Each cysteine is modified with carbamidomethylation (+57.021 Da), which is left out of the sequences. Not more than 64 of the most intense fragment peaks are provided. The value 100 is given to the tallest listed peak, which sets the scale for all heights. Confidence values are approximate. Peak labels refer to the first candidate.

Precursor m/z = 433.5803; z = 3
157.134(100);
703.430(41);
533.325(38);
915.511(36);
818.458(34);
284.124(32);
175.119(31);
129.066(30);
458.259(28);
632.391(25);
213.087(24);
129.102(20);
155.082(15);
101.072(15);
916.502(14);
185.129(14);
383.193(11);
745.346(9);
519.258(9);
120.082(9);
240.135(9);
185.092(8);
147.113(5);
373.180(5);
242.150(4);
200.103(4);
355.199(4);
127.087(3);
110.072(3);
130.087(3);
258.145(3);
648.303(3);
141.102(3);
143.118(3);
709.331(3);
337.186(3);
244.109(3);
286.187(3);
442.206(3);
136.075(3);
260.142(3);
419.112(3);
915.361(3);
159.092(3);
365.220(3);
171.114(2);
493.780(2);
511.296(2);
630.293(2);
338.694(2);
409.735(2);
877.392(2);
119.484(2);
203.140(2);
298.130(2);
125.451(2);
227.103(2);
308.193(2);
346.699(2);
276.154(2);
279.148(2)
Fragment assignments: 175.12: y1+ | 533.33: y4+ | 632.39: y5+ | 703.43: y6+ | 818.46: y7+ | 409.74: y7++ | 915.51: y8+ | 458.26: y8++ | 493.78: y9++ | 185.13: b2+ | 242.15: b3+ | 286.19: y2-NH3+ | 157.13: a2+ | 101.07: int GA-CO | 129.07: int GA | 143.12: int IG-CO | 171.11: int IG | 185.09: int PD-CO | 200.10: int GAA | 213.09: int PD | 240.14: int AAP | 260.14: int MK | 284.12: int APD | 383.19: int PDAV
Leading candidate: AIGAAPDAVVMKR
Posterior probability: 99%
Modifications: none; Elemental formula: C56H99N17O16S; Bond coverage: 9 of 12; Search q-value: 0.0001; From protein: ATP synthase subunit F (NCU05220, Q7S8I6); Protein positions: 22-34; Protein's organism: Neurospora crassa

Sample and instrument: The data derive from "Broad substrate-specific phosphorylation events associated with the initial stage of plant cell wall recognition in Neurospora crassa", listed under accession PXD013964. The sample was taken from Neurospora crassa. Sample details: strain: FGSC 2489; genotype: wild type; medium: Vogel's salts, pre-grown on 2% sucrose; treatment: D-xylose; dose: 2 mM; time: 2 minute. Enzyme used for proteolysis: trypsin. Mass spectrometer used: Q Exactive.